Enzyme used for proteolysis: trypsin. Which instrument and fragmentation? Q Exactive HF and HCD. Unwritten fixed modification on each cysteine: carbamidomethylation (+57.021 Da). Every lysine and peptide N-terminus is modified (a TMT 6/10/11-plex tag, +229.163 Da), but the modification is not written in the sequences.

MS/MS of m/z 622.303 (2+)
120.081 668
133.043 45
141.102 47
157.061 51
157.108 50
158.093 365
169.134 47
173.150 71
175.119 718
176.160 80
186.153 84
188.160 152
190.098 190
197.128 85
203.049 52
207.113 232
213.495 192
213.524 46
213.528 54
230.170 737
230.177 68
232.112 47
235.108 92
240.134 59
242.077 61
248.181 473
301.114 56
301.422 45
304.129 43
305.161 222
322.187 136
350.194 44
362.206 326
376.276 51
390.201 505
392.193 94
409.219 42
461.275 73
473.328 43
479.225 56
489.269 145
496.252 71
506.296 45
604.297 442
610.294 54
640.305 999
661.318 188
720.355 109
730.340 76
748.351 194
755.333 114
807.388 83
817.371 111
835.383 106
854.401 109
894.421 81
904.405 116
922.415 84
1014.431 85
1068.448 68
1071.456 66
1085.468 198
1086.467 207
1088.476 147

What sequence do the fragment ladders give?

The precursor appears at m/z 622.303 with charge 2+; its neutral mass is 1242.591 Da.

The y series is read from the C-terminus and starts from water plus a proton (19.018):
y1 175.119: +156.101 = R
y2 322.187: +147.068 = F
y3 409.219: +87.032 = S
y4 496.252: +87.033 = S
y6 640.305: +144.053 = a gap that fits G + S (order open)
y7 755.333: +115.028 = D
y8 854.401: +99.068 = V
End of the y ladder to MH+: 389.20 = C(+57.02) with the terminal +229.16

b series, N-terminal end first, starting from the mass of a proton (1.007):
b1 390.201: +389.194 = C(+57.02) with the terminal +229.16
b2 489.269: +99.068 = V
b3 604.297: +115.028 = D
b4 661.318: +57.021 = G
b5 748.351: +87.033 = S
b6 835.383: +87.032 = S
b7 922.415: +87.032 = S
From: last b ion; to: whole peptide (MH+ - H2O); difference: 303.17 = a gap that fits F + R (order open)

With a calculated mass of 1242.587 Da, CVDGSSSFR is the matched peptide.

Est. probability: 99%
Identified fragments:
175.119  y1 +R
322.187  y2 +F
409.219  y3 +S
496.252  y4 +S
640.305  y6 +GS
755.333  y7 +D
854.401  y8 +V
390.201  b1 +C
489.269  b2 +V
604.297  b3 +D
661.318  b4 +G
748.351  b5 +S
835.383  b6 +S
922.415  b7 +S
157.108  y1-H2O
158.093  y1-NH3
305.161  y2-NH3
392.193  y3-NH3
479.225  y4-NH3
730.340  b5-H2O
817.371  b6-H2O
904.405  b7-H2O
362.206  a1
461.275  a2
720.355  a5
807.388  a6
894.421  a7
207.113  int SF-CO
235.108  int SF
120.081  imm F
133.043  imm C(cam)
230.170  tag ion